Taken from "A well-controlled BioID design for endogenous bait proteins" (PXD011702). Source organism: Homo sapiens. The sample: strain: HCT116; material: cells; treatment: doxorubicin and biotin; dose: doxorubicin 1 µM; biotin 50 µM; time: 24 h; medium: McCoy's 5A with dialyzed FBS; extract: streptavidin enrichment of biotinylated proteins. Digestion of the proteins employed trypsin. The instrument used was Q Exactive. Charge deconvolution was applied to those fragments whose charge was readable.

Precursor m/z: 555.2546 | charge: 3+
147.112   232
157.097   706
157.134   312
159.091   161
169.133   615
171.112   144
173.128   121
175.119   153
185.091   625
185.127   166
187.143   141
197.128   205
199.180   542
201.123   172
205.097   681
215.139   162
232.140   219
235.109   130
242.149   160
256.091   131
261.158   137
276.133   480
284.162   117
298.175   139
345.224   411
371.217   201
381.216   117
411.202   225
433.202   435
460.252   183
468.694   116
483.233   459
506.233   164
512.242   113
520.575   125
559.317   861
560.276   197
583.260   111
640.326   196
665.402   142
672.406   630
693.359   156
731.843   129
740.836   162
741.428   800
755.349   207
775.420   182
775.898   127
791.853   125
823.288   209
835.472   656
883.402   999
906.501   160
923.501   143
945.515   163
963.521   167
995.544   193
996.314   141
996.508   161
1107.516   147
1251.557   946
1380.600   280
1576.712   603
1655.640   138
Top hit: SPVTTLLEC(gsh)MHK (prob. 0.50)
Measured neutral mass: 1662.742 Da
Annotation: y1 147.112; a2 157.097; b2 185.091; b3 284.162; y4 823.288; y11 1576.712